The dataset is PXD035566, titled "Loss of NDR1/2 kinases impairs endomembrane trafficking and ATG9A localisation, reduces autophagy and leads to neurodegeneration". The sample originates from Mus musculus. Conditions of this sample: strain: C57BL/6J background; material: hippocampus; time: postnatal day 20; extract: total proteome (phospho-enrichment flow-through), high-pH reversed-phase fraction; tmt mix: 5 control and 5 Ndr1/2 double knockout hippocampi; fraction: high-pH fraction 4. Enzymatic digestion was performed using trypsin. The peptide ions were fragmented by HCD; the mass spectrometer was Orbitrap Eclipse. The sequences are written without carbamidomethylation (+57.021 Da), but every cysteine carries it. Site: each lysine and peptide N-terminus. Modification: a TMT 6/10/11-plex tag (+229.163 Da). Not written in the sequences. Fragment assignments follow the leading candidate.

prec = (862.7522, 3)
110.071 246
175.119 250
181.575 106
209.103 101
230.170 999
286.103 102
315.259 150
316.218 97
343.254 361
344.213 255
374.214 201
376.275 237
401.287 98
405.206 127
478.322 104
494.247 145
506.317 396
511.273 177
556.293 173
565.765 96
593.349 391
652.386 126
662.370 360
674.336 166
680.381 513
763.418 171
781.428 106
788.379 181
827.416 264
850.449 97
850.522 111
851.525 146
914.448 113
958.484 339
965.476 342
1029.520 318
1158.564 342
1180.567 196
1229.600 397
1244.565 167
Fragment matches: y1 = 175.119 | y3 = 374.214 | y4 = 511.273 | y5 = 674.336 | y6 = 788.379 | y8 = 958.484 | y9 = 1029.520 | y10 = 1158.564 | y11 = 1229.600 | b1 = 343.254 | b2 = 506.317 | b3 = 593.349 | b4 = 680.381 | b5 = 827.416 | b6 = 914.448 | b9 = 1244.565 | y4-NH3 = 494.247 | b4-H2O = 662.370 | b5-CH4SO = 763.418 | b6-CH4SO = 850.449 | b7-CH4SO = 965.476 | b9-CH4SO = 1180.567 | a1 = 315.259 | a2 = 478.322 | a4 = 652.386 | internal HA = 209.103 | imm. H = 110.071 | whole tag = 230.170
Proposed peptides:
1) LYSSM[+15.9949]SDTNLAEAGLNYHAQR [high, 99%]
PTMs: oxidation on M5
Chemical formula: C107[13C]4H173N30[15N]O38S
Monoisotopic mass: 2585.2383 Da
Protein's organism: Mus musculus
Measured neutral mass: 2585.235 Da
Stretches of unproven order: D7-N9, G14-L15, A19-Q20